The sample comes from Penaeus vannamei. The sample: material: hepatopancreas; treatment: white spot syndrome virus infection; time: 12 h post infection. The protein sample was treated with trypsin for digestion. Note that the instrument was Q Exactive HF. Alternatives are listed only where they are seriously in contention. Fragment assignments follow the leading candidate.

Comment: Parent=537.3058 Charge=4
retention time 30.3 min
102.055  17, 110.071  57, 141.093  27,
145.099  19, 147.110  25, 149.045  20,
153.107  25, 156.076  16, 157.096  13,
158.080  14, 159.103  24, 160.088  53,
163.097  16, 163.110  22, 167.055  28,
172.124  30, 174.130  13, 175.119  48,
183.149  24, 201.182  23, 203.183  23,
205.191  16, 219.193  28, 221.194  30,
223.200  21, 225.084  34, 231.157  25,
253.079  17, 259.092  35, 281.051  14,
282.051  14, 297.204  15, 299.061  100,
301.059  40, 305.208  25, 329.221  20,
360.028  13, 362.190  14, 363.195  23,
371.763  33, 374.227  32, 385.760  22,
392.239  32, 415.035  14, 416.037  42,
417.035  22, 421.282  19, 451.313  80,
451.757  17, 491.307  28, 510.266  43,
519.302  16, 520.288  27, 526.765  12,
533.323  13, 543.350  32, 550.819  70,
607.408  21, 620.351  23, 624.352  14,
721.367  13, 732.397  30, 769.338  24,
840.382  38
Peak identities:
451.313: y1
607.408: y3
550.819: y7++
392.239: b1
491.307: b2
620.351: b3
102.055: immonium E
110.071: immonium H
305.208: intact tag
Possible peptides:
1. [iTRAQ8plex]-SVEGQQLQHEVGVK[iTRAQ8plex] (35%)
Precursor neutral mass: 2145.194 Da